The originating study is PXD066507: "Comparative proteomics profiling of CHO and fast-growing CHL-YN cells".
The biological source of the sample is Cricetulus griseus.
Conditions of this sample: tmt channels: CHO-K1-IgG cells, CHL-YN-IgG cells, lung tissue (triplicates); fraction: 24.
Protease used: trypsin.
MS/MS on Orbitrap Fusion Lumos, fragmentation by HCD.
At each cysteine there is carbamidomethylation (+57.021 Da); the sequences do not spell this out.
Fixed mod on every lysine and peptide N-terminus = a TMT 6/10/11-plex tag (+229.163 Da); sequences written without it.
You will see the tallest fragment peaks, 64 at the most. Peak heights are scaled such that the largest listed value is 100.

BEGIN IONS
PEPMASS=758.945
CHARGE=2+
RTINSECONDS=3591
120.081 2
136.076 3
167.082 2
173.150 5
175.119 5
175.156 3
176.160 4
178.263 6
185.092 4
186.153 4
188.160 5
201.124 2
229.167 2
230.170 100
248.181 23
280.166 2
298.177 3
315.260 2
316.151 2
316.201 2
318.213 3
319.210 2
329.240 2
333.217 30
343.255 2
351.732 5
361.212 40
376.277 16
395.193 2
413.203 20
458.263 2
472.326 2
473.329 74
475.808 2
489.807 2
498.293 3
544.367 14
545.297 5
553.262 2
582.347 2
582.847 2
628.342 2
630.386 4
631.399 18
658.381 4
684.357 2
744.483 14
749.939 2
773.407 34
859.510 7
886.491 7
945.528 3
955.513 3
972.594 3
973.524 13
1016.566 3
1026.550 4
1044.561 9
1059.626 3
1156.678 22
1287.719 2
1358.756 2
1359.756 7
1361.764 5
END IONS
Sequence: MPSLDISAPK, near certain, 99%
Chemical formula: C62[13C]8H119N13[15N]2O19S
Calculated mass: 1515.8736 Da
Share of listed intensity explained: 81%
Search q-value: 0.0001
Observed mass: 1515.875 Da
Order not shown by the fragments: none
Matched peaks: 167.082 int PS-H2O, 185.092 int PS, 201.124 int SL, 230.170 cleaved tag, 280.166 int PSL-H2O, 298.177 int PSL, 316.151 int SLD, 333.217 a1, 361.212 b1, 376.277 y1, 413.203 int PSLD, 458.263 b2, 473.329 y2, 544.367 y3, 545.297 b3, 630.386 a4, 631.399 y4, 658.381 b4, 744.483 y5, 749.939 prec-H2O^2, 773.407 b5, 859.510 y6, 886.491 b6, 945.528 a7, 955.513 b7-H2O, 972.594 y7, 973.524 b7, 1016.566 a8, 1026.550 b8-H2O, 1044.561 b8, 1059.626 y8, 1156.678 y9